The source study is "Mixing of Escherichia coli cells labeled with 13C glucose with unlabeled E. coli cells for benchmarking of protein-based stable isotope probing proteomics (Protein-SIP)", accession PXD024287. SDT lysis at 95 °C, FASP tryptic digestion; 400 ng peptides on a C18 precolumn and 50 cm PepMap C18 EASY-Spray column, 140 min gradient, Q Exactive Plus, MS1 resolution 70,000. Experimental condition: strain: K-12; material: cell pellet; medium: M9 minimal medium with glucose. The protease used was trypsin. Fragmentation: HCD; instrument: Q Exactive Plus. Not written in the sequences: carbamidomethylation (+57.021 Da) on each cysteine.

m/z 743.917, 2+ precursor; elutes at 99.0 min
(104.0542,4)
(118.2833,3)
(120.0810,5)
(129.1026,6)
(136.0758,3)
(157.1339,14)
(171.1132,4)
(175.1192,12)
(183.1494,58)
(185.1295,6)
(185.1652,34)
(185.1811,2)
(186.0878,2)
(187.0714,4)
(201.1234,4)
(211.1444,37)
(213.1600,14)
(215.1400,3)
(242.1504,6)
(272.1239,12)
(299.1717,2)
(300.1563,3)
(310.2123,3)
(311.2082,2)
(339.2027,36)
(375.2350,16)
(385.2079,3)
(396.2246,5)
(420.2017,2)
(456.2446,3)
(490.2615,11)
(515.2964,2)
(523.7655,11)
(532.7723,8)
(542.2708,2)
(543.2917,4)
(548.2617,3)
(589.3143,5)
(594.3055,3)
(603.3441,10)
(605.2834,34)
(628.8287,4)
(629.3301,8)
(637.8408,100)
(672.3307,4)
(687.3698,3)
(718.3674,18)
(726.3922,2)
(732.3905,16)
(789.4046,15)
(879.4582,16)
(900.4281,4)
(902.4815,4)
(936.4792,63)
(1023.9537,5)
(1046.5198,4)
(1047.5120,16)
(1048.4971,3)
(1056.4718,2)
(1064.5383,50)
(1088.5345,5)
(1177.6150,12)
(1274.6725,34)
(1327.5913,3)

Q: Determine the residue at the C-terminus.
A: Arginine, R.

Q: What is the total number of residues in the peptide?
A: The peptide has 13 residues.

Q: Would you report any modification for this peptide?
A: No, none to report.

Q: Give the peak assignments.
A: imm F (120.08), y1 (175.12), internal-PL-CO (183.15), a2 (185.17), internal-QG (186.09), internal-SL (201.12), internal-PL (211.14), b2 (213.16), internal-LQ (242.15), internal-LQG (299.17), b3 (310.21), internal-PLQ (339.20), y3 (375.24), internal-PLQG (396.22), y4 (490.26), y9-H2O++ (523.77), y9++ (532.77), internal-PLQGF (543.29), y10++ (589.31), y5 (603.34), y11-NH3++ (629.33), y11++ (637.84), internal-PLQGFE (672.33), y12++ (687.37), y6 (732.39), y7 (879.46), y8 (936.48), y9-H2O (1046.52), y9-NH3 (1047.51), y9 (1064.54), y10 (1177.62), y11 (1274.67)

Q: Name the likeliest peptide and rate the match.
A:
- LVPLQGFELDSLR	secure

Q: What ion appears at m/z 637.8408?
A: m/z 637.8408 is y11++: the last 11 residues (PLQGFELDSLR), charge 2+.